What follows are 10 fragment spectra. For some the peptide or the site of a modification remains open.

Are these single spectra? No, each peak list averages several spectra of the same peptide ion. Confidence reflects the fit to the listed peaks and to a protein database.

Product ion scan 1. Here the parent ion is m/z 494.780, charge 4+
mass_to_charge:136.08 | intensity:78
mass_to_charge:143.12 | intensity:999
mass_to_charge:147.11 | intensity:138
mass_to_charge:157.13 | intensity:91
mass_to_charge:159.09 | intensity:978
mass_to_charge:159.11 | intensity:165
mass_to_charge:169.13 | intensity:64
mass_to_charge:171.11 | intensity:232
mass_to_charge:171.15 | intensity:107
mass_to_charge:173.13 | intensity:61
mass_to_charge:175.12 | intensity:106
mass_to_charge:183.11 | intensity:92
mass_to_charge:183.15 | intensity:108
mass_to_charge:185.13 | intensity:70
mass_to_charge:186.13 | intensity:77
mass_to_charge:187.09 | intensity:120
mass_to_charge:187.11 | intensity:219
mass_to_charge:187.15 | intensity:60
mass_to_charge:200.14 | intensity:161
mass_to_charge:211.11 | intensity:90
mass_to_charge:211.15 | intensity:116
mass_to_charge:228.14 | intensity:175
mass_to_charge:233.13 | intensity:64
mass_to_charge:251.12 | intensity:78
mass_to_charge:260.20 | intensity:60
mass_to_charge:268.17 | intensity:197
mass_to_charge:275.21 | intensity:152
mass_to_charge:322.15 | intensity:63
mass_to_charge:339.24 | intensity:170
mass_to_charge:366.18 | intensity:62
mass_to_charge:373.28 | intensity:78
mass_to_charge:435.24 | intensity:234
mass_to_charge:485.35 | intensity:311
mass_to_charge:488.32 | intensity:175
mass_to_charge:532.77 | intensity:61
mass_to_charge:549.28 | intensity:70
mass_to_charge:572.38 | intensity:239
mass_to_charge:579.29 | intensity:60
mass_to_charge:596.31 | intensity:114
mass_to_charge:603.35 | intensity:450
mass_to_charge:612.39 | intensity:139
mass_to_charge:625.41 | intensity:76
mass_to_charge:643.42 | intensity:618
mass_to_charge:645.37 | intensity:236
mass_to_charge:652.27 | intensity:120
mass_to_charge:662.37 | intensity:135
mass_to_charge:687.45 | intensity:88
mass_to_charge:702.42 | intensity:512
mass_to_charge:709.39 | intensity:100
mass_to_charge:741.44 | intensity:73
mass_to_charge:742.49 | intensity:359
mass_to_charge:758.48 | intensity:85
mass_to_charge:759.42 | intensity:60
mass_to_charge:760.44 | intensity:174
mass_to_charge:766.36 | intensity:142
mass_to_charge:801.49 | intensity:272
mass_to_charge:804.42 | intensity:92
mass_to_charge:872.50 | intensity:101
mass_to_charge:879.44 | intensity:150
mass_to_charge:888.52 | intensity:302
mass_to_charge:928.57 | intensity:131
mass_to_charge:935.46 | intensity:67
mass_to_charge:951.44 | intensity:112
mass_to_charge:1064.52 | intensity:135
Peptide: GLIAEHQGELWVASPLKK [99%]
Matched intensity: 40%
Cleavages seen: 9 of 17
Marked peaks: 143.12 a2 | 147.11 y1 | 159.09 Imm-W | 171.11 b2 | 275.21 y2 | 339.24 internal PLK | 485.35 y4 | 572.38 y5 | 625.41 y6-H2O | 643.42 y6 | 742.49 y7 | 928.57 y8 | 935.46 b9

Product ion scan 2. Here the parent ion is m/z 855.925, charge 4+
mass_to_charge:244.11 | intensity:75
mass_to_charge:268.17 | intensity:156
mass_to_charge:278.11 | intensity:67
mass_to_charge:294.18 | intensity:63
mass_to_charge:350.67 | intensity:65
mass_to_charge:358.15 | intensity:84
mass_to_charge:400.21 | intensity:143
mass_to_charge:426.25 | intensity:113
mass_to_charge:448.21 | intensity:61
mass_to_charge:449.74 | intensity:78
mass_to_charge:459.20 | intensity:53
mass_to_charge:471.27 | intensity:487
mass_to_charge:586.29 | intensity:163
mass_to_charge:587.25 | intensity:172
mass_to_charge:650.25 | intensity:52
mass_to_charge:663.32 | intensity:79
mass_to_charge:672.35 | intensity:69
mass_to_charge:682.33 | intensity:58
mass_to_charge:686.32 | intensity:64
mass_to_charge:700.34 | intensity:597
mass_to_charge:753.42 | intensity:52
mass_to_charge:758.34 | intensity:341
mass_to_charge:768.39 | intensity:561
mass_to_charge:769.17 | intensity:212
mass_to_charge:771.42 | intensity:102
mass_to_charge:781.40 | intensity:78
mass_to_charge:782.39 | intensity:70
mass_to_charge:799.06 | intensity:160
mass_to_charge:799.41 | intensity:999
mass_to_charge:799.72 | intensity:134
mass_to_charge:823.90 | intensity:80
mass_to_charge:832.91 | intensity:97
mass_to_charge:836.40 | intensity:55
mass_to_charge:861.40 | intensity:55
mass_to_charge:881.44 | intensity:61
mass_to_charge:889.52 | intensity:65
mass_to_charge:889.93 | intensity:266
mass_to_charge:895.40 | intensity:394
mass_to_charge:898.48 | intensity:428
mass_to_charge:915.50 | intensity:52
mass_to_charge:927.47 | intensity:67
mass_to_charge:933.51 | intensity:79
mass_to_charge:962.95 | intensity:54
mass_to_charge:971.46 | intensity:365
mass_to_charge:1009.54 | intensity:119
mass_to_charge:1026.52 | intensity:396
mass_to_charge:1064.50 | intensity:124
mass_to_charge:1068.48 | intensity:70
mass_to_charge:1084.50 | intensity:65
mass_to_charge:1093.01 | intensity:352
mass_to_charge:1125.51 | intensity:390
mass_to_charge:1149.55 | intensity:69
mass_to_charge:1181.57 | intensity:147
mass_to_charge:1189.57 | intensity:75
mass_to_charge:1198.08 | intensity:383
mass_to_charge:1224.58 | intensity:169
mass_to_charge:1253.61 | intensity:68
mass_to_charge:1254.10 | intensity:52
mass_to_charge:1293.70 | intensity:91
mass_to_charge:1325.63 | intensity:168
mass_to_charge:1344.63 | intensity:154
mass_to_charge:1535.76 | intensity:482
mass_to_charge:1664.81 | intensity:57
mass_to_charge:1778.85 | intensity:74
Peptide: GHYTQLVVQPLGWYNEPLTVVMHGDDAPQR [99%]
Matched intensity: 77%
Cleavages seen: 21 of 29
Marked peaks: 244.11 internal GW | 268.17 internal PLG | 278.11 internal YN | 350.67 b6^2 | 358.15 b3 | 400.21 b7^2 | 448.21 y8^2 | 449.74 b8^2 | 459.20 b4 | 471.27 y4 | 586.29 y5 | 587.25 b5 | 663.32 y12^2 | 672.35 a6 | 682.33 b6-H2O | 700.34 b6 | 758.34 y7 | 768.39 y14^2 | 771.42 a7 | 781.40 b7-H2O | 782.39 b7-NH3 | 799.06 y21^3 | 799.41 b7 | 823.90 y15-H2O^2 | 832.91 y15^2 | 889.93 y16^2 | 895.40 y8 | 898.48 b8 | 962.95 y17-NH3^2 | 971.46 y17^2 | 1064.50 y18^2 | 1084.50 y19-NH3^2 | 1093.01 y19^2 | 1125.51 y10 | 1149.55 y20^2 | 1224.58 y11 | 1293.70 b12 | 1325.63 y12 | 1535.76 y14 | 1664.81 y15 | 1778.85 y16

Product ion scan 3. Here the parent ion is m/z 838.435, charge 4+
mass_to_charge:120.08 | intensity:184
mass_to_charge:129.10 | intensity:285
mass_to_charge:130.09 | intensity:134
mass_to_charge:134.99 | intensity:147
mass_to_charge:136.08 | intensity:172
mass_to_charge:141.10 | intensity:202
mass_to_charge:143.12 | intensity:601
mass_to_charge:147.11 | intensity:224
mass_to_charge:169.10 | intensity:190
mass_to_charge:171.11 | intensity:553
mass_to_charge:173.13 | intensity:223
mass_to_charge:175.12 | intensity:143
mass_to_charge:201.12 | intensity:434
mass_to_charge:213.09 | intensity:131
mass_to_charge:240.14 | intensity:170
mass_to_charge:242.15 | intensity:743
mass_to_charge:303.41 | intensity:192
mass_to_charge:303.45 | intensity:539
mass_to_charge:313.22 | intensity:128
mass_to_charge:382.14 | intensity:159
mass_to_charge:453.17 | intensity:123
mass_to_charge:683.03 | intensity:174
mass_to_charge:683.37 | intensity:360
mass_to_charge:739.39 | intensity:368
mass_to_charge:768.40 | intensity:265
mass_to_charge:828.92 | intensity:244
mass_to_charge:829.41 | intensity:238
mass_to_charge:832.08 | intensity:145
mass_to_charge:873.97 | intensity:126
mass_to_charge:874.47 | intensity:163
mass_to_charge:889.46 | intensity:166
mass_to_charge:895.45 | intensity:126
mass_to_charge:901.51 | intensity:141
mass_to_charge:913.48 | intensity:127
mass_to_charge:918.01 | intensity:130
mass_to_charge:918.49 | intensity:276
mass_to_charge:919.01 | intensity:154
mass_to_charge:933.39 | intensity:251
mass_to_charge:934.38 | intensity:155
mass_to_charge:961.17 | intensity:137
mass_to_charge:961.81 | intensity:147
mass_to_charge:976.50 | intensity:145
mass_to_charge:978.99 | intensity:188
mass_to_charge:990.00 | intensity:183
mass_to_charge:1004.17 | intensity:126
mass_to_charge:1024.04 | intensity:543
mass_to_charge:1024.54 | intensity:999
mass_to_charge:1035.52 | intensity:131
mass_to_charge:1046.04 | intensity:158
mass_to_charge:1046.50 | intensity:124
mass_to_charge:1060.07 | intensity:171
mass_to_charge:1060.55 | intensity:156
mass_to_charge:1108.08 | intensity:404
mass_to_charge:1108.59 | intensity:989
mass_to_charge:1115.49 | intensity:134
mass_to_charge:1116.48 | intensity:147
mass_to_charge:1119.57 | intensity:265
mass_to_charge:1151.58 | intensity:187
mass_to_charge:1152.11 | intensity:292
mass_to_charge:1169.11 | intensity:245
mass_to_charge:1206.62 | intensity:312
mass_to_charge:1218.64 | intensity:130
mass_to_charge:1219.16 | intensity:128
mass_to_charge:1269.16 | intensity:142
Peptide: GLAVESEGATVVFLDEFKNKEGEPM(+15.99)GVIIQK [90%]
Matched intensity: 26%
Cleavages seen: 11 of 30
Marked peaks: 120.08 Imm-F | 129.10 y1-H2O | 130.09 y1-NH3 | 143.12 a2 | 147.11 y1 | 171.11 b2 | 242.15 b3 | 901.51 y8 | 961.17 y26^3 | 1004.17 y27^3 | 1046.04 y18^2 | 1119.57 y19^2 | 1169.11 y20^2 | 1218.64 y21^2 | 1219.16 y21^2 M+1 | 1269.16 y22^2

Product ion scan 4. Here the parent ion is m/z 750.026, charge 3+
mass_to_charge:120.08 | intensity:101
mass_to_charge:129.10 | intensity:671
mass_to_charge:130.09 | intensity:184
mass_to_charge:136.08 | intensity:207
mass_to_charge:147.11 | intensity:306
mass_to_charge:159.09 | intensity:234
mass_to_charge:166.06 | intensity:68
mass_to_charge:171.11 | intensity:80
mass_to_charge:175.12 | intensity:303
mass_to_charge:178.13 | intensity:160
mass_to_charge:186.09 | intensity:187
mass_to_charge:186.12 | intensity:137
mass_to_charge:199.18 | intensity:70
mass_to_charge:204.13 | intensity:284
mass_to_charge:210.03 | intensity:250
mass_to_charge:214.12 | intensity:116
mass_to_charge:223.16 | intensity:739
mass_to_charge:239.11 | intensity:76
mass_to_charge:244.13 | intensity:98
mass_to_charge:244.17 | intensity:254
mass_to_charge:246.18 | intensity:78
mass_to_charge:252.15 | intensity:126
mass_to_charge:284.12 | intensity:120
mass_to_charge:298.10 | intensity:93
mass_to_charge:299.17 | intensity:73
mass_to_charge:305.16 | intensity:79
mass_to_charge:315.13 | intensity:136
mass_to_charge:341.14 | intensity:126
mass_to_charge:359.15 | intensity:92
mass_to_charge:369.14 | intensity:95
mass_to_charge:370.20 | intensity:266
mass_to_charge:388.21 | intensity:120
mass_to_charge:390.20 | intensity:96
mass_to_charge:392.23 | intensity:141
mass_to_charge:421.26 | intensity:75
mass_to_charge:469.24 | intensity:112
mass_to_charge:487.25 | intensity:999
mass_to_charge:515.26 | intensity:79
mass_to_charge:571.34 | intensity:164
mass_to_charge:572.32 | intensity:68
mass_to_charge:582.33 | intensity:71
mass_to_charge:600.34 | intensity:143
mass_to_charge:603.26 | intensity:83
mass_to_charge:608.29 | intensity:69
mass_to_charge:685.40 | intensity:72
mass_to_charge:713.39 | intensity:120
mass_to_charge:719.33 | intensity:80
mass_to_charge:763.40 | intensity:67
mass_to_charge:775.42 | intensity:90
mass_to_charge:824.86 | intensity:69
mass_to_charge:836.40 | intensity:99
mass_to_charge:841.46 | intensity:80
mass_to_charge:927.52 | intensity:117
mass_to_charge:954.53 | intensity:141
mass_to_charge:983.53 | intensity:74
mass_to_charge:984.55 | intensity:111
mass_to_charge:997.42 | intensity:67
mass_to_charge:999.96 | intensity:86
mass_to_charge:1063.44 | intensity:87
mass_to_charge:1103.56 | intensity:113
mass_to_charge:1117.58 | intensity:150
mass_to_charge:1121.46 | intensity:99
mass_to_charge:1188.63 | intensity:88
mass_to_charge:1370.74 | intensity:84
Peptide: HLHIVDSDGASDTHYIPGEGK [90%]
Matched intensity: 49%
Cleavages seen: 7 of 20
Marked peaks: 129.10 y1-H2O | 130.09 y1-NH3 | 136.08 Imm-Y | 147.11 y1 | 186.12 y2-H2O | 204.13 y2 | 223.16 a2 | 244.13 y5^2 | 284.12 internal PGE | 341.14 internal PGEG | 370.20 b3-H2O | 388.21 b3 | 390.20 y4 | 469.24 y5-H2O | 487.25 y5 | 515.26 internal THYI | 600.34 y6 | 763.40 y7 | 824.86 b15^2

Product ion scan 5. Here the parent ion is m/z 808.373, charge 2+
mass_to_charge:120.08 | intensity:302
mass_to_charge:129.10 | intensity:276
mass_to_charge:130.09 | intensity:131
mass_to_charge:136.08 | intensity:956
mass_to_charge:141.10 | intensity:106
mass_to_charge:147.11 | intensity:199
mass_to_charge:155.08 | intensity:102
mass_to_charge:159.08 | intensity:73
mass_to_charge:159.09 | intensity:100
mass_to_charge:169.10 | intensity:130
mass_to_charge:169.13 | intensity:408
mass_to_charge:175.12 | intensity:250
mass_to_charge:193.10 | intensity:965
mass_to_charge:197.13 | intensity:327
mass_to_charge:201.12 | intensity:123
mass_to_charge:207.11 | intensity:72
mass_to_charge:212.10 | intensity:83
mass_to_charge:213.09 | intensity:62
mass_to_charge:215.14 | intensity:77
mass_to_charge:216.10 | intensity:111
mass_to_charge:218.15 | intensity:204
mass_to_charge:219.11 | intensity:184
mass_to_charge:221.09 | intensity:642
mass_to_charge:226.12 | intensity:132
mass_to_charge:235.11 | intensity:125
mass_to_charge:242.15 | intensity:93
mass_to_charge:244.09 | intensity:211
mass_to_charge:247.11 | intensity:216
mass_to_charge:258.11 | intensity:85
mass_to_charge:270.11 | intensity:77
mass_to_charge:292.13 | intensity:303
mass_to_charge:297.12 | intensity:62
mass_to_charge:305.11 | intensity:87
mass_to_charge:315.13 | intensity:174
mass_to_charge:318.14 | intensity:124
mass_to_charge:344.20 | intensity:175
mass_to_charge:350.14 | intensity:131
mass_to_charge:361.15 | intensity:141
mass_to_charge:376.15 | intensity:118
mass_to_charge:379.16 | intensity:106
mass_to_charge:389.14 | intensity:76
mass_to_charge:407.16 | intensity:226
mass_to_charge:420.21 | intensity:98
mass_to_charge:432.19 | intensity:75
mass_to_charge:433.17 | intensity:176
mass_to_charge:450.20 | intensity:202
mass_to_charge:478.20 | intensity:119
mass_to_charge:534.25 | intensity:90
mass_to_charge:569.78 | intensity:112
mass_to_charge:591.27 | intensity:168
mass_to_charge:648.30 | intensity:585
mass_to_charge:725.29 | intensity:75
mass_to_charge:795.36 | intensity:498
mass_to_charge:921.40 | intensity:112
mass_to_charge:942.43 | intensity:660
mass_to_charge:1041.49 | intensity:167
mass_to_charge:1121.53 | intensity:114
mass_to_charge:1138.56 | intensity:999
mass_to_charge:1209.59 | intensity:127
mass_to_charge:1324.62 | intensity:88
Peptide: GYADAPVFFGGNSDAK [99%]
Matched intensity: 78%
Cleavages seen: 13 of 15
Marked peaks: 120.08 Imm-F | 129.10 y1-H2O | 130.09 y1-NH3 | 136.08 Imm-Y | 141.10 internal AP-CO | 147.11 y1 | 169.10 internal AP | 169.13 internal PV-CO | 193.10 a2 | 197.13 internal PV | 201.12 y2-NH3 | 207.11 internal YA-CO | 218.15 y2 | 221.09 b2 | 235.11 internal YA | 258.11 internal ADA | 292.13 b3 | 344.20 internal PVF | 350.14 internal YAD | 379.16 a4 | 389.14 b4-H2O | 407.16 b4 | 420.21 y4 | 450.20 a5 | 478.20 b5 | 534.25 y5 | 569.78 y11^2 | 591.27 y6 | 648.30 y7 | 795.36 y8 | 942.43 y9 | 1041.49 y10 | 1121.53 y11-NH3 | 1138.56 y11 | 1209.59 y12 | 1324.62 y13

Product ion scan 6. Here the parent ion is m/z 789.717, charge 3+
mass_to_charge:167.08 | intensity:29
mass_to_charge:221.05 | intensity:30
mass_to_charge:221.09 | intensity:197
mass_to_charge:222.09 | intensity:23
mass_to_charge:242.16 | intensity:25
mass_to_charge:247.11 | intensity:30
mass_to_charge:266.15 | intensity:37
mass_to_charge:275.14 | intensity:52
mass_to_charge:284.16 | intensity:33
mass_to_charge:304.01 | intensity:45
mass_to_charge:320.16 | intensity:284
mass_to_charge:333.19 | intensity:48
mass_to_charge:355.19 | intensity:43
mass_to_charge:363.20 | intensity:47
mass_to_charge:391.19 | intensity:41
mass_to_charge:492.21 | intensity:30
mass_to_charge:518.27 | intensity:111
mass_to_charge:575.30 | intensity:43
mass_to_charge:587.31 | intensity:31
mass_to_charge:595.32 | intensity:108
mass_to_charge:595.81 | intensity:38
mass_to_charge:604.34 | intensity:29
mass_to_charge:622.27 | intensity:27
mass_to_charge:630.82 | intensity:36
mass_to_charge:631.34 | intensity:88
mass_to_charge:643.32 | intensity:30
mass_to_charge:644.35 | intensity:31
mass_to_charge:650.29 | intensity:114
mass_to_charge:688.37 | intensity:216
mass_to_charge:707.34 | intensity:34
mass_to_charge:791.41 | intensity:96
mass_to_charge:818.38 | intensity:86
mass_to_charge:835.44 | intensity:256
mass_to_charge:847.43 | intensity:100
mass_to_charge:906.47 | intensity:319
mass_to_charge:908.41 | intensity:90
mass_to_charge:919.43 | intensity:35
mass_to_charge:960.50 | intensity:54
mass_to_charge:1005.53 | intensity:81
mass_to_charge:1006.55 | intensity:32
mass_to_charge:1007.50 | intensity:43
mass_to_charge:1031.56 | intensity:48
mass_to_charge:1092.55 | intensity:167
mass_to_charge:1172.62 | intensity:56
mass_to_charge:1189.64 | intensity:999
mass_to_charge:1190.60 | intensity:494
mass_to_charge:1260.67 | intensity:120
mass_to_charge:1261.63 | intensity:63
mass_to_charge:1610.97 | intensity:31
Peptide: GRYDSAPATDGSGTALGWTVAWK [90%]
Matched intensity: 34%
Cleavages seen: 10 of 22
Marked peaks: 333.19 y2 | 492.21 b4 | 587.31 y5-NH3 | 595.32 y11^2 | 604.34 y5 | 650.29 b6 | 818.38 b8 | 847.43 y7 | 919.43 b9 | 960.50 y8 | 1031.56 y9 | 1172.62 y11-NH3 | 1189.64 y11

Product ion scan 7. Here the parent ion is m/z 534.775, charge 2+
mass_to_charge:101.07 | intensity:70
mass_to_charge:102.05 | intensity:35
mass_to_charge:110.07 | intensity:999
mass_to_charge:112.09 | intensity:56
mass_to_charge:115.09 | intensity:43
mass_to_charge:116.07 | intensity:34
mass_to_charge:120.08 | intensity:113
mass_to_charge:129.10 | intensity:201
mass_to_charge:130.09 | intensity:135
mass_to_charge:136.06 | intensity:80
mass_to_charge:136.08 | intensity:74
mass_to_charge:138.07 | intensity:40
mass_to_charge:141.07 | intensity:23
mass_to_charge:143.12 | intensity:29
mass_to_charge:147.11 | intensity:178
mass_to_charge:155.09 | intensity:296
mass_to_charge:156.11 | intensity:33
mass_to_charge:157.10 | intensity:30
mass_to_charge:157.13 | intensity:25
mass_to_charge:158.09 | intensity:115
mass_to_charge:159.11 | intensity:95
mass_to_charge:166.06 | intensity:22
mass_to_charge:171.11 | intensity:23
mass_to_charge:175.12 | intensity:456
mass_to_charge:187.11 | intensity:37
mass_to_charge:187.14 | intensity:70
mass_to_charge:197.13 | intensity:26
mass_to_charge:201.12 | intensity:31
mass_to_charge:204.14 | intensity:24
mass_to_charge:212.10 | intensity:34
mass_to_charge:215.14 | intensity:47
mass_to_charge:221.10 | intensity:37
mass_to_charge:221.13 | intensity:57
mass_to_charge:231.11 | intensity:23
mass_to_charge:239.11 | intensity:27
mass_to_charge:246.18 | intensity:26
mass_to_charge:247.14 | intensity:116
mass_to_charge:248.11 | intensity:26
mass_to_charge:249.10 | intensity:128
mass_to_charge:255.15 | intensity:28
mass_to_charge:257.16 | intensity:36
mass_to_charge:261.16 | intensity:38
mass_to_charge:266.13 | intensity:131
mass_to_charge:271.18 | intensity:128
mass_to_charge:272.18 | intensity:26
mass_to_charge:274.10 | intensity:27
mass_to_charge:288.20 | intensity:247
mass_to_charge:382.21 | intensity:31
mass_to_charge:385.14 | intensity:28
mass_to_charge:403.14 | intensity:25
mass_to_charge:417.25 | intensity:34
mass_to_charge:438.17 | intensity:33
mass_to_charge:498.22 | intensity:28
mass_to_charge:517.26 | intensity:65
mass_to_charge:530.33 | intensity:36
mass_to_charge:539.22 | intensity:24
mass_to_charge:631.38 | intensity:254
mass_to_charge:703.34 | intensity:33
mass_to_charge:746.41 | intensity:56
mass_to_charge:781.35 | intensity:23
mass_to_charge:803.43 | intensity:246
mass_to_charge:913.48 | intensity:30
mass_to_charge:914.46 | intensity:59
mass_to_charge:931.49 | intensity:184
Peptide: HQGN(+0.98)TIEIR [99%]
Matched intensity: 61%
Cleavages seen: 8 of 8
Marked peaks: 101.07 Imm-Q | 102.05 Imm-E | 110.07 Imm-H | 112.09 Imm-R-NH3 | 158.09 y1-NH3 | 175.12 y1 | 187.14 internal TI-CO | 197.13 internal TI-H2O | 215.14 internal TI | 248.11 b2-H2O | 249.10 b2-NH3 | 266.13 b2 | 271.18 y2-NH3 | 272.18 y2-NH3 M+1 | 274.10 internal GN(+0.98)T | 288.20 y2 | 417.25 y3 | 438.17 b4 | 530.33 y4 | 539.22 b5 | 631.38 y5 | 746.41 y6 | 781.35 b7 | 803.43 y7 | 914.46 y8-NH3 | 931.49 y8

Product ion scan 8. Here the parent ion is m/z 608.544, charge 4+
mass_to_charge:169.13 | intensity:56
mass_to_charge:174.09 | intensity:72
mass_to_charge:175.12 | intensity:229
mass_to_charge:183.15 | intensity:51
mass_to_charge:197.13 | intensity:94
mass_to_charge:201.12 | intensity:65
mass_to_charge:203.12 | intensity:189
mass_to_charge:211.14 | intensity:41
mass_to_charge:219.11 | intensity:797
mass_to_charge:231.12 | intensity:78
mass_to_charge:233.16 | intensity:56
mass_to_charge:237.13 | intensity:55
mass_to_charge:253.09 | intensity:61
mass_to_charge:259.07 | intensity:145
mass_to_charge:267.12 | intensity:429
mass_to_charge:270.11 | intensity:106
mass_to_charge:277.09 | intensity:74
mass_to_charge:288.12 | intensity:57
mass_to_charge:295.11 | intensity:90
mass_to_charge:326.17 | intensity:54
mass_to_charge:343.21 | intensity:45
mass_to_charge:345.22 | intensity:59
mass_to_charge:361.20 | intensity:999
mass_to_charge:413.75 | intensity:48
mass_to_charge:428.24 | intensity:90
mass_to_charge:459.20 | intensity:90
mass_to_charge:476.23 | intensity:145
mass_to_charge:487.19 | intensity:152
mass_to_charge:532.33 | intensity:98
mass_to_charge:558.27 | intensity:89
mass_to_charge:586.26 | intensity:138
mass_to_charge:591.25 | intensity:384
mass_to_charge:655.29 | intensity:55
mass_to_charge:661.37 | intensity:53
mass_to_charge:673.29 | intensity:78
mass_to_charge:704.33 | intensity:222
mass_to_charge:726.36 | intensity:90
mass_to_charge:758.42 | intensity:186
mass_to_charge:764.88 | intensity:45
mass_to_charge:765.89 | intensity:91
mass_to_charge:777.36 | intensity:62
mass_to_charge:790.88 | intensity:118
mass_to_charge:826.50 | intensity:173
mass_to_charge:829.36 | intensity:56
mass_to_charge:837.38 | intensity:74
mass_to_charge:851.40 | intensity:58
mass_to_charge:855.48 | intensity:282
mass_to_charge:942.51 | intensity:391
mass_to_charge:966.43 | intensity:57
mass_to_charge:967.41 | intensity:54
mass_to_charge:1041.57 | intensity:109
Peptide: GTEITLHLREGEDEFLDDWR [90%]
Matched intensity: 34%
Cleavages seen: 8 of 19
Marked peaks: 175.12 y1 | 270.11 b3-H2O | 288.12 b3 | 361.20 y2 | 459.20 y3-NH3 | 476.23 y3 | 591.25 y4 | 704.33 y5 | 726.36 b13^2 | 790.88 b14^2 | 851.40 y6

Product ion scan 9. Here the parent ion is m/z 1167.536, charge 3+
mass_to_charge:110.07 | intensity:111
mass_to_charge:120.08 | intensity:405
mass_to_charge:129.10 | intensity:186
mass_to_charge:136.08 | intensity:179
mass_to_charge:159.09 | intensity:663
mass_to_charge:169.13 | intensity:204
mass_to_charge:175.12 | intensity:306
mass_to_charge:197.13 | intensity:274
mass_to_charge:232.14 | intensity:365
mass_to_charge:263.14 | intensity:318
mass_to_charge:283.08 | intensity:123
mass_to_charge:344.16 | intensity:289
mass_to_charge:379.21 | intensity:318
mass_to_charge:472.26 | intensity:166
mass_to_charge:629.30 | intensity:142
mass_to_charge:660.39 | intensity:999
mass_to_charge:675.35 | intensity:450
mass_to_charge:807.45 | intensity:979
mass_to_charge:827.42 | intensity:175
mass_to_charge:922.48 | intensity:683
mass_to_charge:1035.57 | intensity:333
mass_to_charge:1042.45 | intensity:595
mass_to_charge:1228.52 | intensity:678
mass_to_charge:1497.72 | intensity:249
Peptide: GQEHALENYWPVM(+15.99)GVEFSEDMLDFPALFGR [75%]; else GQEHALENYWPVMGVEFSEDM(+15.99)LDFPALFGR [15%]
Marked peaks, assuming the first: 110.07 Imm-H | 120.08 Imm-F | 136.08 Imm-Y | 159.09 Imm-W | 169.13 internal PV-CO | 175.12 y1 | 197.13 internal PV | 232.14 y2 | 344.16 internal PVM(+15.99) | 379.21 y3 | 629.30 internal PVM(+15.99)GVE | 660.39 y6 | 807.45 y7 | 922.48 y8 | 1035.57 y9 | 1042.45 b9 | 1228.52 b10 | 1497.72 y13

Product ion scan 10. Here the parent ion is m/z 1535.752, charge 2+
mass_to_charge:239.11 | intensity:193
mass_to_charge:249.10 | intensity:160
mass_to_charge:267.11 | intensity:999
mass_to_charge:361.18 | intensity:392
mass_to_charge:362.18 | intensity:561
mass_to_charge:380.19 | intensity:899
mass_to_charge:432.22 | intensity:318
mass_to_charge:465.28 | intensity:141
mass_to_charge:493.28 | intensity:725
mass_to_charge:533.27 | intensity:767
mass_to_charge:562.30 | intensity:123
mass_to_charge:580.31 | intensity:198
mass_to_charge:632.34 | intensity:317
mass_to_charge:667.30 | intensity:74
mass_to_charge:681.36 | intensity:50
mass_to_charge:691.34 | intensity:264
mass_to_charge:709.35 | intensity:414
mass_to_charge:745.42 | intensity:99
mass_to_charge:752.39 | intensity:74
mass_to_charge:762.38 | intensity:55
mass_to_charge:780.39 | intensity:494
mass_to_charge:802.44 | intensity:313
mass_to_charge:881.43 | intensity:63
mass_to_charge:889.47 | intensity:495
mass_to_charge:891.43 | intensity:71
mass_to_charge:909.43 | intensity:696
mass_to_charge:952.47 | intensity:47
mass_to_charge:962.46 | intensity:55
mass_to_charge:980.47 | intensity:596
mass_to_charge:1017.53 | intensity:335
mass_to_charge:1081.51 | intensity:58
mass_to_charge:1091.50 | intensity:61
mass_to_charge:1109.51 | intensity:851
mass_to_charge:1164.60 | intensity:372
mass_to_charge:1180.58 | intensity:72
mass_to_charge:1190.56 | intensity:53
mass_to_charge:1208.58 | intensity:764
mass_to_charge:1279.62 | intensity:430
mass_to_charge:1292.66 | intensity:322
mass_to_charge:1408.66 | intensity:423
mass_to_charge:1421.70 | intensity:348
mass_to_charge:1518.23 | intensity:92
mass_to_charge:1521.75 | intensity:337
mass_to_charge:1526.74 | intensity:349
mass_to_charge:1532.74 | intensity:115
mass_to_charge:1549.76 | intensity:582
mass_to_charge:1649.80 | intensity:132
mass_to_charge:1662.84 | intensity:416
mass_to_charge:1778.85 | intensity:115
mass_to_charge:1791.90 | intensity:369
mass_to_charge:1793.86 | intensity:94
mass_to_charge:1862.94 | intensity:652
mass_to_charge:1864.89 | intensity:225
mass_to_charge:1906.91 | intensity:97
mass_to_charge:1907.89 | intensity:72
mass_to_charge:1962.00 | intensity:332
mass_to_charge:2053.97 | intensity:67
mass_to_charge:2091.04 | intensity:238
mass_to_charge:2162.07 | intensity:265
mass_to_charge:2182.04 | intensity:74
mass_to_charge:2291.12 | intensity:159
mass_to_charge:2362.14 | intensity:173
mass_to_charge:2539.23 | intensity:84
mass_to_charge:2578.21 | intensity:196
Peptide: HEIISEAEAEVAEIQEQFQSGLVTAGER [99%]
Matched intensity: 97%
Cleavages seen: 24 of 27
Marked peaks: 239.11 a2 | 249.10 b2-H2O | 267.11 b2 | 361.18 y3 | 362.18 b3-H2O | 380.19 b3 | 432.22 y4 | 465.28 a4 | 493.28 b4 | 533.27 y5 | 562.30 b5-H2O | 580.31 b5 | 632.34 y6 | 681.36 a6 | 691.34 b6-H2O | 709.35 b6 | 745.42 y7 | 752.39 a7 | 762.38 b7-H2O | 780.39 b7 | 802.44 y8 | 881.43 a8 | 889.47 y9 | 891.43 b8-H2O | 909.43 b8 | 952.47 a9 | 962.46 b9-H2O | 980.47 b9 | 1017.53 y10 | 1081.51 a10 | 1109.51 b10 | 1164.60 y11 | 1180.58 a11 | 1190.56 b11-H2O | 1208.58 b11 | 1279.62 b12 | 1292.66 y12 | 1408.66 b13 | 1421.70 y13 | 1521.75 b14 | 1526.74 precursor-H2O^2 | 1532.74 y14-NH3 | 1549.76 y14 | 1649.80 b15 | 1662.84 y15 | 1778.85 b16 | 1791.90 y16 | 1862.94 y17 | 1906.91 b17 | 1907.89 b17 M+1 | 1962.00 y18 | 2053.97 b18 | 2091.04 y19 | 2162.07 y20 | 2182.04 b19 | 2291.12 y21 | 2362.14 y22 | 2578.21 y24

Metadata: Source species: Escherichia coli. MS/MS fragmentation: HCD.